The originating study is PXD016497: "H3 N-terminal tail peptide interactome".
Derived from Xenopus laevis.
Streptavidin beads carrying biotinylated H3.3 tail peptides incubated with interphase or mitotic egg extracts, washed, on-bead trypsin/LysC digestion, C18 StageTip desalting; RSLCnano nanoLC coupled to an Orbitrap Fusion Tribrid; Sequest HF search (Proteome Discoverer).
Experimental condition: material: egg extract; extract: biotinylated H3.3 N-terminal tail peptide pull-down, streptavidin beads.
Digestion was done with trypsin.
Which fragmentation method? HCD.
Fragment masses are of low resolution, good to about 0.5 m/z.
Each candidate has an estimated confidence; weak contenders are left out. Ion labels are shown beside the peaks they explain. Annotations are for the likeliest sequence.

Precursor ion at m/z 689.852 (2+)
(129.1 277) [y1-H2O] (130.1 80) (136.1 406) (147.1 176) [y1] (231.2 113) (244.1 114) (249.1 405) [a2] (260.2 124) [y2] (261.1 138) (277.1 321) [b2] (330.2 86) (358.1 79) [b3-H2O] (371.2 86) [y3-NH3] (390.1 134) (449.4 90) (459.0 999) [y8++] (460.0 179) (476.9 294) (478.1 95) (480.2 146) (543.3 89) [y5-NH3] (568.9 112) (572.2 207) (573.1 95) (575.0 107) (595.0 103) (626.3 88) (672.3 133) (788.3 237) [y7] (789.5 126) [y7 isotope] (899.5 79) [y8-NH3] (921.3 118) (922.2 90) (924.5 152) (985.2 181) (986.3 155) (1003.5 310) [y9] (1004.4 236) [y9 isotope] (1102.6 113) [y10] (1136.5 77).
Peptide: EFVSQNNTAQIK (0.99)
Modified residues: none
Molecular formula: C59H95N17O21
Monoisotopic mass: 1377.6888 Da
Explained intensity: 51%
Bond coverage: 6 of 11
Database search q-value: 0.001
Residues whose order the peaks leave open: E1-F2, N6-Q10